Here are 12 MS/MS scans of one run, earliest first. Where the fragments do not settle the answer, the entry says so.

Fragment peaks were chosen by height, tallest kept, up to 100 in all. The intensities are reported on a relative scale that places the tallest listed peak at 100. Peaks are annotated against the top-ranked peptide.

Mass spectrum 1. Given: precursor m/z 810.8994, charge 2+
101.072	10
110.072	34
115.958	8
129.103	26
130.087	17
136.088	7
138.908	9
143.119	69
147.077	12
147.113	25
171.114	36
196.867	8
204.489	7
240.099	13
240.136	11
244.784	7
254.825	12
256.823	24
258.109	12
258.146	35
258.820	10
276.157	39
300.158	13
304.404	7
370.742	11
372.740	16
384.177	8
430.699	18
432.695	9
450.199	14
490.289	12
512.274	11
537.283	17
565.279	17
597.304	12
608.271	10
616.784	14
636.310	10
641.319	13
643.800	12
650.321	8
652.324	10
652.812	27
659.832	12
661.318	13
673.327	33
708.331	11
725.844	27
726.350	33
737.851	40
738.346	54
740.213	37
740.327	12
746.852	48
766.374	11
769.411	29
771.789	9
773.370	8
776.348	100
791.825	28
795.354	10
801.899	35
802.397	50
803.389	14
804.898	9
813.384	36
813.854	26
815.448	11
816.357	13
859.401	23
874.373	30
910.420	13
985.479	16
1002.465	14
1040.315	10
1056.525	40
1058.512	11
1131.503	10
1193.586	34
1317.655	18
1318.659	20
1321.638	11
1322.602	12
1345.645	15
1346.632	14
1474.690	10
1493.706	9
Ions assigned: {"101.072": "Q immonium", "110.072": "H immonium", "129.103": "y1-18", "130.087": "y1-17", "143.119": "a2", "147.113": "y1", "171.114": "b2", "240.099": "internal EQ-18", "258.109": "internal EQ", "258.146": "y2-18", "276.157": "y2", "300.158": "b3", "490.289": "y4", "537.283": "a5", "565.279": "b5", "597.304": "y10(2+)", "608.271": "b11-17(2+)", "616.784": "b11(2+)", "636.310": "b6", "652.324": "y11-18(2+)", "652.812": "y11-17(2+)", "661.318": "y11(2+)", "673.327": "b12(2+)", "725.844": "y12(2+)", "726.350": "y12(2+) iso1", "737.851": "b13(2+)", "738.346": "b13(2+) iso1", "766.374": "y13-18(2+)", "801.899": "precursor-18(2+)", "802.397": "precursor-17(2+)", "874.373": "b8", "985.479": "y8", "1002.465": "b9", "1056.525": "y9", "1131.503": "b10", "1193.586": "y10", "1317.655": "a12", "1318.659": "a12 iso1", "1321.638": "y11", "1345.645": "b12", "1474.690": "b13"}
Suggested sequence: AVEQHATDKETIEK, carrying a sodium ion in place of a proton (+21.982 Da) at an undetermined site (0.90)
Protein's organism: Candida albicans
Measured neutral mass: 1619.784 Da

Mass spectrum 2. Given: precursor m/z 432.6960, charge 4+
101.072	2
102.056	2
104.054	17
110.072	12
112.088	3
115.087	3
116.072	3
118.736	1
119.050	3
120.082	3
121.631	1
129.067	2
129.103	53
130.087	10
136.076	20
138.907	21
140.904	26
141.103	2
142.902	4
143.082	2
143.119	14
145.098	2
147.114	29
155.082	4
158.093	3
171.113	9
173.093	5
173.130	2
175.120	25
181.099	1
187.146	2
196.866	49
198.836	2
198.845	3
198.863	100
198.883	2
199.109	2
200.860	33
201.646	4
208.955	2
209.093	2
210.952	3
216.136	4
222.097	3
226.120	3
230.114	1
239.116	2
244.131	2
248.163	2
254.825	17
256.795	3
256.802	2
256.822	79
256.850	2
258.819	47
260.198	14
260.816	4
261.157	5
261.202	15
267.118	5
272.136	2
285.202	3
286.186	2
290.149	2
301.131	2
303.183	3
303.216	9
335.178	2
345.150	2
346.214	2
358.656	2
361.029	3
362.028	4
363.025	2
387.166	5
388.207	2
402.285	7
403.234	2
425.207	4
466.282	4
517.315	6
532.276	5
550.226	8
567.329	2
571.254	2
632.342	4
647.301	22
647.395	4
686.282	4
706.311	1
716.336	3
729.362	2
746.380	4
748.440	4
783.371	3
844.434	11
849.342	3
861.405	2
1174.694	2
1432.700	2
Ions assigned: {"104.054": "M immonium", "112.088": "R-17 immonium", "136.076": "Y immonium", "158.093": "y1-17", "175.120": "y1", "201.646": "y3(2+)", "267.118": "a2", "286.186": "y2-17", "303.216": "y2", "402.285": "y3", "517.315": "y4", "632.342": "y5", "716.336": "y12(2+)", "729.362": "y6-17", "746.380": "y6", "861.405": "y7"}
Suggested sequence: MYDRDPSDNDDVKR isolated at M+2 (0.90)
Molecular formula: C69H108N22O28S
Matched intensity: 14%
Protein's organism: Candida albicans
Measured neutral mass: 1726.755 Da (M+2 peak)
Order not shown by the fragments: M1-Y2, D3-S7

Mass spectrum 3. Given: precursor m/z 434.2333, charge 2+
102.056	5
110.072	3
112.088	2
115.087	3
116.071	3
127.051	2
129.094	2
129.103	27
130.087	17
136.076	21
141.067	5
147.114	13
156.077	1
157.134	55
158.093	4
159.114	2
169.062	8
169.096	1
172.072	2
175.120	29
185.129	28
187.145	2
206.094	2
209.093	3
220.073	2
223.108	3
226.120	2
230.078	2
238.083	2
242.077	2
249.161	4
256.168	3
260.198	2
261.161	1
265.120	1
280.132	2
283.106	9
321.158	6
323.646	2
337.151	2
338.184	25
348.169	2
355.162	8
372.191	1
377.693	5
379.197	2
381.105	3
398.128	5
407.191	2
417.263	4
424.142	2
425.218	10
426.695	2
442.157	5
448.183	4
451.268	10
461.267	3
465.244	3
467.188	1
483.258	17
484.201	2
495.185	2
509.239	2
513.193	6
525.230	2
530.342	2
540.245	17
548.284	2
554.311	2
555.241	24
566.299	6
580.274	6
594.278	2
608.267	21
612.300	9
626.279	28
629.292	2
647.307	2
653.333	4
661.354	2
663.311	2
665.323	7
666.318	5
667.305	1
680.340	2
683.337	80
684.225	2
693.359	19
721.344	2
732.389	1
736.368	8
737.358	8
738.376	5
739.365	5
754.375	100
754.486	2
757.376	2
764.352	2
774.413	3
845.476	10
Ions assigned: {"129.103": "y1-18", "130.087": "y1-17", "147.114": "y1", "157.134": "a2", "185.129": "b2", "256.168": "b3", "260.198": "y2", "377.693": "y7(2+)", "379.197": "a4", "407.191": "b4", "580.274": "a6", "608.267": "b6", "612.300": "y5", "665.323": "y6-18", "666.318": "y6-17", "683.337": "y6", "693.359": "a7", "721.344": "b7", "736.368": "y7-18", "754.375": "y7"}
Suggested sequence: LAAESNLK, carrying a sodium ion in place of a proton (+21.982 Da) at an undetermined site (0.90)
Protein's organism: Candida albicans
Measured neutral mass: 866.452 Da

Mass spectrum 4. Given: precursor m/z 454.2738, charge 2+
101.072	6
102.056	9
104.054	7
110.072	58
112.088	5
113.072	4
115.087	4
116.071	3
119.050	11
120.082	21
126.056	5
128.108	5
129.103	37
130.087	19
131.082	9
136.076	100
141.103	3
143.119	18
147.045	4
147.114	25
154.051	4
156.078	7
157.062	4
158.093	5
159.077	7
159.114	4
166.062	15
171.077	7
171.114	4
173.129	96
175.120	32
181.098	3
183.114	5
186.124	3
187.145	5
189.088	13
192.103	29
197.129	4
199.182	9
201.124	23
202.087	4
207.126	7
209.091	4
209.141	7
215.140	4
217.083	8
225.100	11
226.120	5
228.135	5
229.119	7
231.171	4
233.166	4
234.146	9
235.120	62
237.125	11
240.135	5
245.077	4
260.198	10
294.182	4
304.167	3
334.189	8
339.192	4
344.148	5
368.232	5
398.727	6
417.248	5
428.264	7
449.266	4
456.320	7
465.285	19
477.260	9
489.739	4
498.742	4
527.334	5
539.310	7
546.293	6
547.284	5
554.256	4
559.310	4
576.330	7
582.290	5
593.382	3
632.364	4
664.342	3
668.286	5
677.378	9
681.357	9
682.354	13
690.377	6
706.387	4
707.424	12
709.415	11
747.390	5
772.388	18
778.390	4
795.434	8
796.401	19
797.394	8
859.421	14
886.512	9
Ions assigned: {"110.072": "H immonium", "173.129": "a2", "183.114": "b2-18", "201.124": "b2", "231.171": "y2", "334.189": "internal PHV", "339.192": "b6(2+)", "368.232": "y3", "465.285": "y4", "477.260": "internal NKPH", "593.382": "y5", "677.378": "b6", "707.424": "y6"}
Suggested sequence: SINKPHVL (0.60)
Measured neutral mass: 906.533 Da

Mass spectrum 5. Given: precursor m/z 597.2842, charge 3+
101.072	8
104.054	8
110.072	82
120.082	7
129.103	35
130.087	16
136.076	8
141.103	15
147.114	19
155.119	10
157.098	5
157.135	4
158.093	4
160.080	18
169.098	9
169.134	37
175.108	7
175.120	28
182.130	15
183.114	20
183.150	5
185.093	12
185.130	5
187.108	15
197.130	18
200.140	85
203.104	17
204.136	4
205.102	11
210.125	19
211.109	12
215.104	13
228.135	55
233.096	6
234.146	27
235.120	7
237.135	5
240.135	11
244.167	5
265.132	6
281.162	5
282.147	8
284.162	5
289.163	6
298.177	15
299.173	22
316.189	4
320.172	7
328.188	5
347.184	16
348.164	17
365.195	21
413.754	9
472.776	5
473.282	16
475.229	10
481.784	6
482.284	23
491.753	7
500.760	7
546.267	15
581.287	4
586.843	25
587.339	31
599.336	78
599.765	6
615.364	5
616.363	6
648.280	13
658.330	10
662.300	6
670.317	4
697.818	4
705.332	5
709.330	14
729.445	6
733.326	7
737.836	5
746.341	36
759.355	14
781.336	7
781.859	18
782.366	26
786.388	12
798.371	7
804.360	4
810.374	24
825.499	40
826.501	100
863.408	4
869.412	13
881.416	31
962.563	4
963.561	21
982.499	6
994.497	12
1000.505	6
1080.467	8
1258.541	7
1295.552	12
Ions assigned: {"101.072": "Q immonium", "129.103": "y1-18", "130.087": "y1-17", "147.114": "y1", "200.140": "a2", "210.125": "b2-18", "211.109": "b2-17", "228.135": "b2", "234.146": "y2", "281.162": "b3-18", "282.147": "b3-17", "284.162": "internal PVS", "299.173": "b3", "648.280": "y13(2+)", "697.818": "y14(2+)", "746.341": "y15(2+)", "781.336": "y7", "781.859": "y16(2+)", "782.366": "y16(2+) iso1", "1080.467": "y11", "1295.552": "y13"}
Suggested sequence: NLAPVSQGGGQPPSEDSK + a sodium ion in place of a proton (+21.982 Da) (site open) (0.40)
Measured neutral mass: 1788.831 Da

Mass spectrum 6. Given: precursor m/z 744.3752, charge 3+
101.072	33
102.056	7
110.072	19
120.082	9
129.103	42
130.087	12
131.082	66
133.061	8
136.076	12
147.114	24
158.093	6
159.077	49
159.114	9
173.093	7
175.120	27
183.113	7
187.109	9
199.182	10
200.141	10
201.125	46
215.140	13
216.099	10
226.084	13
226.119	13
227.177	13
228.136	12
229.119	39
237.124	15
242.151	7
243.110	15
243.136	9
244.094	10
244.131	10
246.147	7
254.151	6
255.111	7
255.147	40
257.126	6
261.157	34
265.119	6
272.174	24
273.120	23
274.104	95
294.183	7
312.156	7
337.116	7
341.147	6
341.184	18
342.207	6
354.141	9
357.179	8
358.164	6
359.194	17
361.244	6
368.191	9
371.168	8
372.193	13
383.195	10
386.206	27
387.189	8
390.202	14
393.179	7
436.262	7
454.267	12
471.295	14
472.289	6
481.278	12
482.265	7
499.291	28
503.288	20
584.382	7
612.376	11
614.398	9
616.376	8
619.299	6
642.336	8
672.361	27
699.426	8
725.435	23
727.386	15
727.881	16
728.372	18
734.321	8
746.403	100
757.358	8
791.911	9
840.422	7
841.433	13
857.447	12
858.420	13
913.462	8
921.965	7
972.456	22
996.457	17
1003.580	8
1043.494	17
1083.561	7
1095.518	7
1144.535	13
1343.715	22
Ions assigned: {"101.072": "Q immonium", "102.056": "E immonium", "110.072": "H immonium", "129.103": "y1-18", "130.087": "y1-17", "131.082": "y2(2+)", "147.114": "y1", "159.077": "b2", "244.131": "y2-17", "261.157": "y2", "274.104": "b3", "341.147": "internal PQD", "357.179": "internal LEN", "358.164": "internal DLE", "359.194": "a4", "371.168": "internal NQQ", "372.193": "y3-18", "387.189": "b4", "390.202": "y3", "503.288": "y4", "616.376": "y5", "672.361": "y11(2+)", "727.386": "y12-18(2+)", "727.881": "y12-17(2+)", "791.911": "y13-17(2+)", "857.447": "y14(2+)", "913.462": "y15-17(2+)", "921.965": "y15(2+)", "1003.580": "y8", "1343.715": "y11"}
Suggested sequence: SADLENQQPQDHHLIIENK isolated at M+2 (0.99)
Molecular formula: C94H149N29O34
Matched intensity: 39%
Protein's organism: Candida albicans
Measured neutral mass: 2230.104 Da (M+2 peak)
Order not shown by the fragments: S1-A2, N6-Q8, P9-D11, H12-L14

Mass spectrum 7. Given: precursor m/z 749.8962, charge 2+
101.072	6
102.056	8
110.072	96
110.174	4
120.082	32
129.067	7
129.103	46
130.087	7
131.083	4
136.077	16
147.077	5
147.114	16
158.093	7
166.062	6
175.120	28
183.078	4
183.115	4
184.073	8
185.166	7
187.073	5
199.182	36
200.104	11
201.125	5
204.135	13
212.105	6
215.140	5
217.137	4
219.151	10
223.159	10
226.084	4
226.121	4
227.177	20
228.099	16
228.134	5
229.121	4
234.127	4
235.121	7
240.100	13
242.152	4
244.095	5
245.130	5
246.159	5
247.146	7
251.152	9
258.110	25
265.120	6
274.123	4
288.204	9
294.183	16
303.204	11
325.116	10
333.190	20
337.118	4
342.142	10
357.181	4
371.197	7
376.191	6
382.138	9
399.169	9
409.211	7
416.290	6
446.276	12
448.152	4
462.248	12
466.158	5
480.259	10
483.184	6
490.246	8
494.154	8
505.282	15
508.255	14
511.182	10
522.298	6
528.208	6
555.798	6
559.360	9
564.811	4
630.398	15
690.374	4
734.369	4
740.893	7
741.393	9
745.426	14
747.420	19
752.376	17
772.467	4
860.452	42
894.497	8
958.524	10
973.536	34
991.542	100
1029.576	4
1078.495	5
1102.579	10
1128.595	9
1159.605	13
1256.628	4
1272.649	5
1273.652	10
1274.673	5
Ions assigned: {"101.072": "Q immonium", "102.056": "a1", "110.072": "H immonium", "120.082": "F immonium", "136.077": "Y immonium", "158.093": "y1-17", "175.120": "y1", "240.100": "b2-18", "258.110": "b2", "288.204": "y2", "371.197": "b3", "480.259": "a4", "490.246": "b4-18", "508.255": "b4", "564.811": "y9(2+)", "734.369": "b6-18", "740.893": "precursor-18(2+)", "741.393": "precursor-17(2+)", "747.420": "y6", "752.376": "b6", "894.497": "y7", "991.542": "y8", "1128.595": "y9"}
Suggested sequence: EQLHPFPYAQLR (0.99)
Molecular formula: C70H103N19O18
Precursor mass error: +3.3 ppm
Matched intensity: 39%
Protein's organism: Candida albicans
Measured neutral mass: 1497.778 Da
Order not shown by the fragments: E1-Q2, P7-Q10

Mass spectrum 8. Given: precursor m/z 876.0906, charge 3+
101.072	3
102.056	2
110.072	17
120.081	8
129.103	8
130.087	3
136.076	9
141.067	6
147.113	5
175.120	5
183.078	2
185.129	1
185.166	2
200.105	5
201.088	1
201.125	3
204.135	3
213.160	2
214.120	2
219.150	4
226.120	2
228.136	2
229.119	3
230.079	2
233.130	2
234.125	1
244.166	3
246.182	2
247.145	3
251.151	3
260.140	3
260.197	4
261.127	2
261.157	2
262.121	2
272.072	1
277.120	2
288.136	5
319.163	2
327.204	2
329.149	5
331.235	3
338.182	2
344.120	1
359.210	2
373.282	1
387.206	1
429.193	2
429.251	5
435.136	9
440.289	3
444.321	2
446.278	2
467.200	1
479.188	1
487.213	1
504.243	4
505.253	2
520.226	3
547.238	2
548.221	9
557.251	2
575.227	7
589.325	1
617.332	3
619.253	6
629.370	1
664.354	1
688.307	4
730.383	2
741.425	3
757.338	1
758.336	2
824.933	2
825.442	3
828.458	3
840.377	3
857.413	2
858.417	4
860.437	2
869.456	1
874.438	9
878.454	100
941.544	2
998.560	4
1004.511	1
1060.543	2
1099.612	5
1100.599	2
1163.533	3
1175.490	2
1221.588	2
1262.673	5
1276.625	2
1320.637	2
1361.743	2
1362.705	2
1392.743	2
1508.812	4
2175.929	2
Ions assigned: {"101.072": "Q immonium", "102.056": "E immonium", "110.072": "H immonium", "120.081": "F immonium", "129.103": "y1-18", "130.087": "y1-17", "147.113": "y1", "204.135": "y2", "261.157": "y3", "429.193": "b4", "429.251": "y5", "557.251": "b5", "629.370": "y7", "840.377": "b15(2+)", "1060.543": "y11", "1175.490": "b10"}
Suggested sequence: SGFHQMVC[Carbamidomethyl]VEPGHVNSMVSLPAGGK isolated at M+1 (0.90)
Molecular formula: C112H177N33O34S3
Matched intensity: 17%
Protein's organism: Candida albicans
Measured neutral mass: 2625.250 Da (M+1 peak)
Order not shown by the fragments: S1-H4, M6-E10, P11-V14, S16-V18, S19-L20, P21-A22

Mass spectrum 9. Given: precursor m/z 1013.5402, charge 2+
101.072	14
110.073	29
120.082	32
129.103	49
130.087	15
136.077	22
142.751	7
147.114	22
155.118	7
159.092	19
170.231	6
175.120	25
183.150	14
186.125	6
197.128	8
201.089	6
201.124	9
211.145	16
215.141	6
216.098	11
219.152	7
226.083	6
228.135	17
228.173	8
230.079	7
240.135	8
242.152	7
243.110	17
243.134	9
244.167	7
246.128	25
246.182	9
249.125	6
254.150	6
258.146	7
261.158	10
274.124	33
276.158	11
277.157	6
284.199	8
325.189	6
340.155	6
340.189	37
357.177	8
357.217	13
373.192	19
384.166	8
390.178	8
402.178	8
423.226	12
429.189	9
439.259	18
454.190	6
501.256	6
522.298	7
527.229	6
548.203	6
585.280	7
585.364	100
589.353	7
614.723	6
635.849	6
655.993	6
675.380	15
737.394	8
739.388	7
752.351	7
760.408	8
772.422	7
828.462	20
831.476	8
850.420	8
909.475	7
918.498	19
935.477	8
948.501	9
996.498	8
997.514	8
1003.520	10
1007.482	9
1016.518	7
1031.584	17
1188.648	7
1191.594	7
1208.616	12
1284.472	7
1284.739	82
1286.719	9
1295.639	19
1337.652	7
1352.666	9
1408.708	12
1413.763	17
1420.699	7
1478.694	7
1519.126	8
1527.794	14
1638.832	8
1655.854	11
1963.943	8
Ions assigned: {"101.072": "Q immonium", "120.082": "F immonium", "129.103": "y1-18", "130.087": "y1-17", "147.114": "y1", "211.145": "b2-17", "228.173": "b2", "258.146": "y2-18", "276.158": "y2", "325.189": "b3-17", "423.226": "y3", "522.298": "y4", "635.849": "b12-18(2+)", "737.394": "y6", "909.475": "y8", "1003.520": "b9", "1191.594": "y11-17", "1208.616": "y11", "1295.639": "y12", "1408.708": "y13"}
Suggested sequence: KVNQFLSGELTASQVFEK isolated at M+1 (0.98)
Molecular formula: C91H145N23O29
Matched intensity: 22%
Protein's organism: Candida albicans
Measured neutral mass: 2025.066 Da (M+1 peak)
Order not shown by the fragments: K1-V2, N3-F5, G8-E9, T11-A12, S13-Q14

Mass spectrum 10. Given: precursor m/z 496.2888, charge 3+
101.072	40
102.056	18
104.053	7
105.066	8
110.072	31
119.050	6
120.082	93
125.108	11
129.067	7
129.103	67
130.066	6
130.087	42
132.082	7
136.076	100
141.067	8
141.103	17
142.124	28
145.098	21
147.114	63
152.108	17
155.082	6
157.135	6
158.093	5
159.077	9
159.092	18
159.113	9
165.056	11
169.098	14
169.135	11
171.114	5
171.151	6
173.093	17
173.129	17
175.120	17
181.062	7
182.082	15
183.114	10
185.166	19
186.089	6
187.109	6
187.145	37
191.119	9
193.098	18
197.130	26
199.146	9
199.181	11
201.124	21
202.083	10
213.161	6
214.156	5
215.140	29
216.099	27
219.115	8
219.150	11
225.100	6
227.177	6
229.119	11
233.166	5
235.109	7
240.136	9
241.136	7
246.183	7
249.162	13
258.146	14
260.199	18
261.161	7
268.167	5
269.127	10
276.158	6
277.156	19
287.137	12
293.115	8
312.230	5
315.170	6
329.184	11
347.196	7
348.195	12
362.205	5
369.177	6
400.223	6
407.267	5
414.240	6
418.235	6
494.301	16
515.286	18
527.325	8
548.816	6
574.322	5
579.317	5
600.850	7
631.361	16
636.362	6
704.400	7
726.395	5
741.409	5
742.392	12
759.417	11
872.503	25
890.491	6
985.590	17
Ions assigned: {"101.072": "Q immonium", "110.072": "H immonium", "120.082": "F immonium", "129.103": "y1-18", "130.087": "y1-17", "147.114": "y1", "187.145": "a2", "197.130": "b2-18", "215.140": "b2", "260.199": "y2", "268.167": "b3-18", "269.127": "internal ASQ-18", "287.137": "internal ASQ", "329.184": "internal SQL", "348.195": "internal SFL", "400.223": "internal ASQL", "407.267": "y3", "494.301": "y4", "548.816": "y9-17(2+)", "600.850": "y10(2+)", "631.361": "y5", "636.362": "y11(2+)", "741.409": "y6-18", "742.392": "y6-17", "759.417": "y6", "872.503": "y7", "985.590": "y8"}
Suggested sequence: LTASQLLQHSFLK isolated at M+1 (0.99)
Molecular formula: C68H112N18O19
Matched intensity: 43%
Protein's organism: Candida albicans
Measured neutral mass: 1485.845 Da (M+1 peak)
Order not shown by the fragments: L1-T2, S4-Q5

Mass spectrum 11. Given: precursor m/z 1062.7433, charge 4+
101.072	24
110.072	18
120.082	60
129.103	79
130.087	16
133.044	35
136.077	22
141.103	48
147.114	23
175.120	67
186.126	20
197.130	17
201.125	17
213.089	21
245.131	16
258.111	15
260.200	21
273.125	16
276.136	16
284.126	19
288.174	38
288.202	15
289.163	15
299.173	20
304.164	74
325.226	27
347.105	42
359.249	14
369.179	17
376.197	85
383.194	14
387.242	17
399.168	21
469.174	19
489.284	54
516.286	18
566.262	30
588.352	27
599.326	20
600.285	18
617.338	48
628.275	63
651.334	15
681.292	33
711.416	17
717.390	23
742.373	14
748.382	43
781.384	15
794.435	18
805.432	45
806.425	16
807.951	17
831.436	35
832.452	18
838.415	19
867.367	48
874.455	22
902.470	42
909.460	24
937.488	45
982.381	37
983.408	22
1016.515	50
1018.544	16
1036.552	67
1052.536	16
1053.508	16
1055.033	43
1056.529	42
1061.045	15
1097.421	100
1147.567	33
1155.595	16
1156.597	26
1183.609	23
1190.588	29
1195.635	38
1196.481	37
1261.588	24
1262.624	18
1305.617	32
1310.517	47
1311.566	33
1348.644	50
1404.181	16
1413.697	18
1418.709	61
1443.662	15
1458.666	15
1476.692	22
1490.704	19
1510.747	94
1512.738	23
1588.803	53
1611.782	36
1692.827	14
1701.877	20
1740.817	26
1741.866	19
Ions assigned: {"120.082": "F immonium", "133.044": "C(cam) immonium", "175.120": "y1", "284.126": "internal PDA", "304.164": "y2", "325.226": "internal PVK", "347.105": "b3", "383.194": "internal VPDA", "566.262": "y4", "681.292": "y5", "838.415": "b16-17(2+)", "867.367": "y6", "982.381": "y7", "1097.421": "y8", "1195.635": "b11", "1196.481": "y9", "1310.517": "y10", "1404.181": "b27-17(2+)", "1692.827": "b16"}
Suggested sequence: DAC[Carbamidomethyl]ITNPVKPVPDAVDGVNDKLDSDSTLNVDDWDFDER isolated at M+1 (0.60); or DAC[Carbamidomethyl]ITNPVKPVPDAVDGVN[Deamidated]DKLDSDSTLNVDDWDFDER (0.20)
Measured neutral mass: 4246.944 Da (M+1 peak)

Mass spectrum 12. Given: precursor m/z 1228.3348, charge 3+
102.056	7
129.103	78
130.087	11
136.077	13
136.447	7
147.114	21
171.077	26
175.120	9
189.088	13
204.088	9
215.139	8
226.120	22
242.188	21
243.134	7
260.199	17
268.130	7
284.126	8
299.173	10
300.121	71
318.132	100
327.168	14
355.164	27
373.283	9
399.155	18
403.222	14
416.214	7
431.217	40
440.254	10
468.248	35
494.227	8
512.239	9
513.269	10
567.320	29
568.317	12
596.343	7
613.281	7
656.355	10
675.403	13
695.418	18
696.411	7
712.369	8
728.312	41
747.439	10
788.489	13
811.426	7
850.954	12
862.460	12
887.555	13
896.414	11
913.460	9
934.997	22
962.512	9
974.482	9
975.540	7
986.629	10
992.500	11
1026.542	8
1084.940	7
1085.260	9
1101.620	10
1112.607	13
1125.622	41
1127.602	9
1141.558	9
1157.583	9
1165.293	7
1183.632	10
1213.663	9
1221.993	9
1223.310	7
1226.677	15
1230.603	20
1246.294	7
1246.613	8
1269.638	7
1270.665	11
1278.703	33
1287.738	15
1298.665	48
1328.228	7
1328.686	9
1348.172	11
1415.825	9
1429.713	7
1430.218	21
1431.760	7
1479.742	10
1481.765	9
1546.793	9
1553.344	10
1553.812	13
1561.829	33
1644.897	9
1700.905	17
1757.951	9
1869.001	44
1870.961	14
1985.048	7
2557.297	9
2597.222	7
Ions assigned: {"102.056": "E immonium", "129.103": "y1-18", "130.087": "y1-17", "147.114": "y1", "171.077": "b2-18", "189.088": "b2", "242.188": "y2-18", "260.199": "y2", "300.121": "b3-18", "318.132": "b3", "355.164": "internal PQE", "373.283": "y3", "403.222": "a4", "416.214": "internal LSNT", "431.217": "b4", "468.248": "internal PQEL", "656.355": "b6", "675.403": "y6", "788.489": "y7", "887.555": "y8", "913.460": "b8", "962.512": "b18(2+)", "986.629": "y9", "1026.542": "b9", "1125.622": "b10", "1127.602": "y20-17(2+)", "1221.993": "precursor-17(3+)", "1278.703": "y23(2+)", "1287.738": "y11", "1328.228": "y24(2+)", "1348.172": "b24(2+)", "1415.825": "y12", "1481.765": "b14", "1553.344": "y28-17(2+)", "1561.829": "y28(2+)", "1644.897": "y14", "1757.951": "y15"}
Suggested sequence: STEIKPQELVPSTASQNLLNDKWDVVLSNTLIK isolated at M+2 (0.99)
Molecular formula: C163H270N42O54
Matched intensity: 50%
Protein's organism: Candida albicans
Measured neutral mass: 3681.983 Da (M+2 peak)
Order not shown by the fragments: S1-T2, Q7-E8, P11-A14, S15-L18, N20-D21, W23-D24, S28-T30

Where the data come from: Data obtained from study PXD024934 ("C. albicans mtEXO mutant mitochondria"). Species sampled: Candida albicans. The study examines how loss of the main mitochondrial RNA-degrading complex (mtEXO) changes the mitochondrial proteome of Candida albicans. Proteins from mitochondria isolated from mutant and control strains were compared by LC-MS/MS. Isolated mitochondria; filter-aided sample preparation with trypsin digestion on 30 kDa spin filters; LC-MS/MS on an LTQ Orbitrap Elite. The sample: material: isolated mitochondria; extract: FASP trypsin digest. The peptides result from digestion with trypsin. Run on LTQ Orbitrap Elite, fragmented with HCD.